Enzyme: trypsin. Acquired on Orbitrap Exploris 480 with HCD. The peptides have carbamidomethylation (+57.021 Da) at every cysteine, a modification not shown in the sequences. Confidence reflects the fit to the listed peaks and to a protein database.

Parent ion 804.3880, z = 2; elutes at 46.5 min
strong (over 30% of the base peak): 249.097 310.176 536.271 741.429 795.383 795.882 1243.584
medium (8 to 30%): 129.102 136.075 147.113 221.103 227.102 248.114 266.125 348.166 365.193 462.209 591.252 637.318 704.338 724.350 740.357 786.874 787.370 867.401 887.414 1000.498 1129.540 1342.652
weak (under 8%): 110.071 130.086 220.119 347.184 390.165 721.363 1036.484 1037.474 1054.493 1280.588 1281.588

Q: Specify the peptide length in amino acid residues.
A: 13 residues.

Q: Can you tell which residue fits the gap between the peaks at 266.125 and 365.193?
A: Difference 99.068, in line with valine (V) (residue mass 99.068).

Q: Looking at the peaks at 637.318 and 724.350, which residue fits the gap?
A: Measured gap 87.032 versus residue mass 87.032: a match to serine (S).

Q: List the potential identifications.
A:
1. QHVNELYSTPEYK, 0.99

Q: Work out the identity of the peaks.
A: 147.113: y1, 310.176: y2, 536.271: y4, 637.318: y5, 724.350: y6, 887.414: y7, 1000.498: y8, 1129.540: y9, 1243.584: y10, 1342.652: y11, 740.357: y12^2, 266.125: b2, 365.193: b3, 721.363: b6, 129.102: y1-H2O, 130.086: y1-NH3, 248.114: b2-H2O, 249.097: b2-NH3, 347.184: b3-H2O, 348.166: b3-NH3, 462.209: b4-NH3, 591.252: b5-NH3, 704.338: b6-NH3, 867.401: b7-NH3, 1054.493: b9-H2O, 1280.588: b11-H2O, 795.383: prec-H2O^2, 795.882: prec-NH3^2, 227.102: internal PE, 390.165: internal PEY, 110.071: imm(H), 136.075: imm(Y), 1281.588: b11-H2O 13C